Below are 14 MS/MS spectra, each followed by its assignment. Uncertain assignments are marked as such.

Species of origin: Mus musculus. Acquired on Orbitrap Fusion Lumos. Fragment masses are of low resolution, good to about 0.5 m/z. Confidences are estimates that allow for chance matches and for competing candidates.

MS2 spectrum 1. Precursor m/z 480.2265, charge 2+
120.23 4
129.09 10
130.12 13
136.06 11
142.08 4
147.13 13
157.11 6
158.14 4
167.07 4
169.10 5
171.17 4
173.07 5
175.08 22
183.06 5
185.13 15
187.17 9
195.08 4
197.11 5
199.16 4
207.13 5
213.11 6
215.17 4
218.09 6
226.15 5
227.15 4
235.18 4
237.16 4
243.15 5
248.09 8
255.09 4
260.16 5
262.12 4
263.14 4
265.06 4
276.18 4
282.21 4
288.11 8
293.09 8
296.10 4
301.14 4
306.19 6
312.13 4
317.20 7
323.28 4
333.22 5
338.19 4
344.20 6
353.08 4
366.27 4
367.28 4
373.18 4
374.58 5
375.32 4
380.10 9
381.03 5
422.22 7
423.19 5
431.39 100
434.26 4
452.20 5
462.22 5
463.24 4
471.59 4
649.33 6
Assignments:
y1: 175.08
y2: 312.13
y5: 649.33
b2-17: 195.08
b3-18: 293.09
b4-98: 380.10
precursor-98^2: 431.39
Shortlist:
  NPVS(+79.97)VAHR	0.95
Source protein: Threonine aspartase 1 (Tasp1, Q8R1G1)
Position in protein: 138-145

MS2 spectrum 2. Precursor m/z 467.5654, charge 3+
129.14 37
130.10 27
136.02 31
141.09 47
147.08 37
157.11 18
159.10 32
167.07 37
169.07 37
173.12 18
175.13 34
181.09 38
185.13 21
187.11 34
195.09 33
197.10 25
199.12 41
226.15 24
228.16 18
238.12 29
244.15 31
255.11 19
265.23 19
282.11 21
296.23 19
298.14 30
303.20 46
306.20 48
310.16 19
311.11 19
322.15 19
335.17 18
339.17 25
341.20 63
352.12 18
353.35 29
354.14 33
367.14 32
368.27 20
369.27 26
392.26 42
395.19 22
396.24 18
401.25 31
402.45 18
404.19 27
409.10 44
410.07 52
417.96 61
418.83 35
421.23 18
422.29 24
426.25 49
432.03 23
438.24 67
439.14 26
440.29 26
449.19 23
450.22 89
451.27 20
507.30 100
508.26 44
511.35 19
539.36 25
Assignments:
y1: 147.08
y2: 244.15
y3: 341.20
y7^2: 395.19
b2: 187.11
y5-98: 507.30
a2: 159.10
Shortlist:
  ADPTVQLAPS(+79.97)PPK	0.90
Source protein: Protein piccolo (Pclo, Q9QYX7)
Position in protein: 3536-3548

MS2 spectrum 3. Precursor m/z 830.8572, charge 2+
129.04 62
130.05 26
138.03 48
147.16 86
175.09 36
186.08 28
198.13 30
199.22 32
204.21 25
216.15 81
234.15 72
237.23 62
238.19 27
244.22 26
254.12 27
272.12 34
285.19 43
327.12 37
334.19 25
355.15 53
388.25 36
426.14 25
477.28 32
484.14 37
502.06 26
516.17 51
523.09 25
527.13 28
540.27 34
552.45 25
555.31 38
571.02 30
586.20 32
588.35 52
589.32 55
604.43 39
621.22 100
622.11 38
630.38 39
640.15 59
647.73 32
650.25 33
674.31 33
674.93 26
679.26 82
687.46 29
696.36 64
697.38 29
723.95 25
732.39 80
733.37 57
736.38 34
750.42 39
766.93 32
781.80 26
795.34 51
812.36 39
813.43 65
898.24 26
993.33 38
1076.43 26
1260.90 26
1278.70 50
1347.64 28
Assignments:
y1: 147.16
y2: 234.15
y4: 477.28
y6: 621.22
y7: 736.38
y10: 993.33
y13: 1278.70
y15^2: 766.93
b2: 216.15
b8: 812.36
y1-18: 129.04
y11-18: 1076.43
y14-98: 1347.64
y14-98^2: 674.31
b2-18: 198.13
b3-98: 285.19
b6-18: 650.25
a3: 355.15
precursor-98^2: 781.80
y6 M+1: 622.11
Shortlist:
  KSS(+79.97)PSTGSLDSGNESK	0.95
Source protein: Arf-GAP with coiled-coil, ANK repeat and PH domain-containing protein 2 (Acap2, Q6ZQK5)
Position in protein: 377-392

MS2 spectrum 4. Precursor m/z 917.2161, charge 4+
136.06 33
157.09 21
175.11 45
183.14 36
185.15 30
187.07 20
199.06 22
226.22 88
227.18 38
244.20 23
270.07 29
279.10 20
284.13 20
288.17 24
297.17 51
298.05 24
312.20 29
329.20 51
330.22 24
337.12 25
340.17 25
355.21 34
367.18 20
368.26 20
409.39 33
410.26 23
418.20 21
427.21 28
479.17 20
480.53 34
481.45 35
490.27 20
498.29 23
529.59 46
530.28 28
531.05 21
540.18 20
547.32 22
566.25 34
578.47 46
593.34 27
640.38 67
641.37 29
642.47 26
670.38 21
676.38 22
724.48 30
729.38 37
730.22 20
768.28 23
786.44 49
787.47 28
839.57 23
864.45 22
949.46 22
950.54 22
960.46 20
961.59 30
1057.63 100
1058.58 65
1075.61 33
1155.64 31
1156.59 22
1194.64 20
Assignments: no ion series assigned
Shortlist: none found

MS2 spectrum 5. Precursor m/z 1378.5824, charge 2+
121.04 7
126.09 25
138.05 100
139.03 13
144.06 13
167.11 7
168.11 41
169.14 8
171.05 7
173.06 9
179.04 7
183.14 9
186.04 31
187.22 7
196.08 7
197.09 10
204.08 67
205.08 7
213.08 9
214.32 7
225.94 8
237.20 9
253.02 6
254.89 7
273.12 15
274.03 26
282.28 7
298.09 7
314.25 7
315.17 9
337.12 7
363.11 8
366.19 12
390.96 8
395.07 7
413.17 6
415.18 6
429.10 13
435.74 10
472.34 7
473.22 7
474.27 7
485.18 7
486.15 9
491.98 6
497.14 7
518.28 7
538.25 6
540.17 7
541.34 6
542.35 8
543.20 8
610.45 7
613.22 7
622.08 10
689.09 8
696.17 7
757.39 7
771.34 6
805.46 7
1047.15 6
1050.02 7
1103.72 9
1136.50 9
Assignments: no ion series assigned
Shortlist: no confident match

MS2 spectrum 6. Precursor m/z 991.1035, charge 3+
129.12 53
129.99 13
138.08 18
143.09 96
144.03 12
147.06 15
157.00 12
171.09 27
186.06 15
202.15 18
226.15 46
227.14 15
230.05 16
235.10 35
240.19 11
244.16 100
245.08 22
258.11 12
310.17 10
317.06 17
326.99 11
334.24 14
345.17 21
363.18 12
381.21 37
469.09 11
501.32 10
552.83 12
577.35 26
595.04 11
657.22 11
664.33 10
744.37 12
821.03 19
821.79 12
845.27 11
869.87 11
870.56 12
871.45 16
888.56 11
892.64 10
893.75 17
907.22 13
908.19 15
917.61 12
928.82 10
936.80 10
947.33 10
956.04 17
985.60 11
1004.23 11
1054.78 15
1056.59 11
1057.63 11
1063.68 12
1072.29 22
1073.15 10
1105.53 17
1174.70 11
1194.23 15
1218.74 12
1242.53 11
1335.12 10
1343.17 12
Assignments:
y1: 147.06
y2: 244.16
y3: 381.21
y5: 577.35
y6: 744.37
y15^2: 869.87
y17^2: 956.04
y19^2: 1063.68
y22^2: 1242.53
b2: 171.09
b3: 258.11
b8: 845.27
b20^2: 1056.59
y1-18: 129.12
y2-18: 226.15
y3-18: 363.18
y10-98: 1105.53
y11-98: 1218.74
y15-98^2: 821.03
a2: 143.09
a3: 230.05
Shortlist:
  AVSNDNEDTNGDGVHEITSRDS(+79.97)PVHPK with an M+1 precursor	0.65
  AVSNDNEDTNGDGVHEITS(+79.97)RDSPVHPK with an M+1 precursor	0.25
  AVSNDNEDTNGDGVHEIT(+79.97)SRDSPVHPK with an M+1 precursor	0.10
Positional isomers that this scan does not fully resolve.
Source protein: Jouberin (Ahi1, Q8K3E5)
Position in protein: 160-186

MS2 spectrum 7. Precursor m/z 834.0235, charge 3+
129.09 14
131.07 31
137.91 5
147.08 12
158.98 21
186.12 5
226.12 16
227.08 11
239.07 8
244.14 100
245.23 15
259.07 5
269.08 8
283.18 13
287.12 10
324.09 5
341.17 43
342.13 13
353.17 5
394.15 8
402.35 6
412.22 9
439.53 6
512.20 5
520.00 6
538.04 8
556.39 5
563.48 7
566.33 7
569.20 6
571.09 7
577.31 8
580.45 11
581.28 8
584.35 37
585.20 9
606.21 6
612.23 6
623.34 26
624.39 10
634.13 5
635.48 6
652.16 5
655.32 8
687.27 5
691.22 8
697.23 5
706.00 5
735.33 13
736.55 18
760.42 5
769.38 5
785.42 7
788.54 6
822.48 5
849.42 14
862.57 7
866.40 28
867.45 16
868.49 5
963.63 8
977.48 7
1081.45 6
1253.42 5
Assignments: no ion series assigned
Shortlist: no confident match

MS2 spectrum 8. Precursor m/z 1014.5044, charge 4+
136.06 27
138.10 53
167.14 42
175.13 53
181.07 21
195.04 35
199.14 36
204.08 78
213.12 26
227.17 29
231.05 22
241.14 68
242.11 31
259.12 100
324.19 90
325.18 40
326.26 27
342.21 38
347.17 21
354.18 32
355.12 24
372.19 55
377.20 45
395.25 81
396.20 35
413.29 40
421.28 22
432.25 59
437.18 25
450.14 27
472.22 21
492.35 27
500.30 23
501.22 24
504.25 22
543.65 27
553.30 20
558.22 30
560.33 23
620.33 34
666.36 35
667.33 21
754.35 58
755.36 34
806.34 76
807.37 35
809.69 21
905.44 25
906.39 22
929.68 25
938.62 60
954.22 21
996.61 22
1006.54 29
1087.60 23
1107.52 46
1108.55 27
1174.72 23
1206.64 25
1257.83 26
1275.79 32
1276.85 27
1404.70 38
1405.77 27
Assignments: no ion series assigned
Shortlist: no peptide assigned

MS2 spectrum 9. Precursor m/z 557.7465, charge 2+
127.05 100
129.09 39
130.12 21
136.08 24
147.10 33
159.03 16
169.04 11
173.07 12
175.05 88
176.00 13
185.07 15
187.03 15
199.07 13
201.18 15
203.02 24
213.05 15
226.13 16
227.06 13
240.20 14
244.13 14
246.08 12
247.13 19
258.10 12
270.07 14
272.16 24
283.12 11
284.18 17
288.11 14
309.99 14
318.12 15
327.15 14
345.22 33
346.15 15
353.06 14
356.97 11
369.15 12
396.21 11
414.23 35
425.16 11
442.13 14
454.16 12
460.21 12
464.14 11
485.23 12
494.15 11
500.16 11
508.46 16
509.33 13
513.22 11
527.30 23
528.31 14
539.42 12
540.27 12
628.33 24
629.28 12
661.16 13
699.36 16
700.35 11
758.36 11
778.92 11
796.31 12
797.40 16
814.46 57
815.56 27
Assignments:
y1: 147.10
y3: 345.22
y7: 797.40
b2: 203.02
b3: 318.12
y1-18: 129.09
y4-98: 414.23
y5-98: 527.30
y6-98: 628.33
y7-98: 699.36
y8-98: 814.46
b2-18: 185.07
a2: 175.05
y6-98 M+1: 629.28
y8-98 M+1: 815.56
Shortlist:
  AMDATLS(+79.97)PTK	0.90
  AMDATLSPT(+79.97)K	0.10
Positional isomers that this scan does not fully resolve.
Source protein: Microtubule-actin cross-linking factor 1, isoforms 1/2/3/4 (Macf1, Q9QXZ0)
Position in protein: 4452-4461

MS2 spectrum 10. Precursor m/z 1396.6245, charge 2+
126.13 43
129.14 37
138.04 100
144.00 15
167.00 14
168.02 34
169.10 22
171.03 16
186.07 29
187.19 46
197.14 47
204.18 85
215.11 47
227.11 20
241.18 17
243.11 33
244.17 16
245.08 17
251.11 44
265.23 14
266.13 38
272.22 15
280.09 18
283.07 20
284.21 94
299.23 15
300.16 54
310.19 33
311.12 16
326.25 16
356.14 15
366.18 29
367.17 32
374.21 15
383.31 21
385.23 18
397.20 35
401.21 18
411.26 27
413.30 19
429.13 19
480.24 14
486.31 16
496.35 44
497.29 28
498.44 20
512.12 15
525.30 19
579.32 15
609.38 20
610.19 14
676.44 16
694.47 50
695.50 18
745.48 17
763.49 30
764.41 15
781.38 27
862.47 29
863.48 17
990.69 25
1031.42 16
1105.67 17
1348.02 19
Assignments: no ion series assigned
Shortlist: no peptide assigned

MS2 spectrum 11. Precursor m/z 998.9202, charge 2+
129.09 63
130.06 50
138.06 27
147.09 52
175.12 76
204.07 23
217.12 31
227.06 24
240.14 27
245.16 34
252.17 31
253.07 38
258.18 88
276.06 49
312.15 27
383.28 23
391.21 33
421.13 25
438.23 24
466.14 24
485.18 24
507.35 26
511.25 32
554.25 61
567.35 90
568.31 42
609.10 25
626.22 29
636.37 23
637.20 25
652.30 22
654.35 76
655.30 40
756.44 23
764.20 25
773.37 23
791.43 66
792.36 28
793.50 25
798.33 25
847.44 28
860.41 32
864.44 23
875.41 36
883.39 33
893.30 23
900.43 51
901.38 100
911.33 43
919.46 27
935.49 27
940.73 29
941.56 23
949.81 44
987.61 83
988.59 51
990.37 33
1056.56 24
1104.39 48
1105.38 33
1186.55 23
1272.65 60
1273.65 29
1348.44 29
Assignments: no ion series assigned
Shortlist: not identified

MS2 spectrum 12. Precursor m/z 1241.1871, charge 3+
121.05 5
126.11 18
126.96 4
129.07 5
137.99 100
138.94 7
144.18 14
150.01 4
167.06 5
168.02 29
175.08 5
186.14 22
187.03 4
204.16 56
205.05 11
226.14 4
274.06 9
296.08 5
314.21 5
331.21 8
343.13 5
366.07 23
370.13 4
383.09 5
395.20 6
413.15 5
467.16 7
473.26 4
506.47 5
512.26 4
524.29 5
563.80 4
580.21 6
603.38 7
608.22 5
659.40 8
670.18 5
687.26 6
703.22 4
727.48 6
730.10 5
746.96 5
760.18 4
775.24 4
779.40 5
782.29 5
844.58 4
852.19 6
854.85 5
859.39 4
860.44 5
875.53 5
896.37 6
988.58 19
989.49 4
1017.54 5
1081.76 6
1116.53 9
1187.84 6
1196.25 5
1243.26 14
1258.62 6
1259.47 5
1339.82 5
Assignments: no ion series assigned
Shortlist: no confident match

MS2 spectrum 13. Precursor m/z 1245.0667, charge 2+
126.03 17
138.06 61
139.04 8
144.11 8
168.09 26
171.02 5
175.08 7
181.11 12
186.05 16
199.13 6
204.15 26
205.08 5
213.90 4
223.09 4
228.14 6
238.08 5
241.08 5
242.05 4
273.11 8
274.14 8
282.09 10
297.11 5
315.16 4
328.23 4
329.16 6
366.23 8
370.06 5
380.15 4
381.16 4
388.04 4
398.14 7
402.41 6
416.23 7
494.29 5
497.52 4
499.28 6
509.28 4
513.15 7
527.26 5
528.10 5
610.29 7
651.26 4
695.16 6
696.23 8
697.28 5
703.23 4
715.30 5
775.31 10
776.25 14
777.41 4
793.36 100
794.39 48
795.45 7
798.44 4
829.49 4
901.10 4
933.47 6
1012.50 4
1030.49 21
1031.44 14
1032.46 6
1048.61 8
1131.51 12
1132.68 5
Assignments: no ion series assigned
Shortlist: unidentified

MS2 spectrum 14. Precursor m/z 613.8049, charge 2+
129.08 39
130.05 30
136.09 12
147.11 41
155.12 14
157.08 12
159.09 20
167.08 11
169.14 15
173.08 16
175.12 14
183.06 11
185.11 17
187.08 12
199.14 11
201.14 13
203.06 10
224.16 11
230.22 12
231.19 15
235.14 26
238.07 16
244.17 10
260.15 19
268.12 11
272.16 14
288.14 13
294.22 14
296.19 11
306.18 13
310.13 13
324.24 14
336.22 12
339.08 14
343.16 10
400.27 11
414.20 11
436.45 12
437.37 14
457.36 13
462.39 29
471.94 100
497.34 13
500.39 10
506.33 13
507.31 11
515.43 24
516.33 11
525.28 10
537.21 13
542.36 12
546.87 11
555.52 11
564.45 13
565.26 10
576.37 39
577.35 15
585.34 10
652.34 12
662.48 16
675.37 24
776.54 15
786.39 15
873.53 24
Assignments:
y1: 147.11
y2: 260.15
y4: 462.39
y5: 576.37
y6: 675.37
y7: 776.54
y8: 873.53
b2: 187.08
y1-18: 129.08
y9-98^2: 471.94
b2-18: 169.14
b3-18: 336.22
a2: 159.09
y5 M+1: 577.35
Shortlist:
  VSS(+79.97)PTVNTTLK	0.95
Source protein: Kinesin light chain 4 (Klc4, Q9DBS5)
Position in protein: 458-468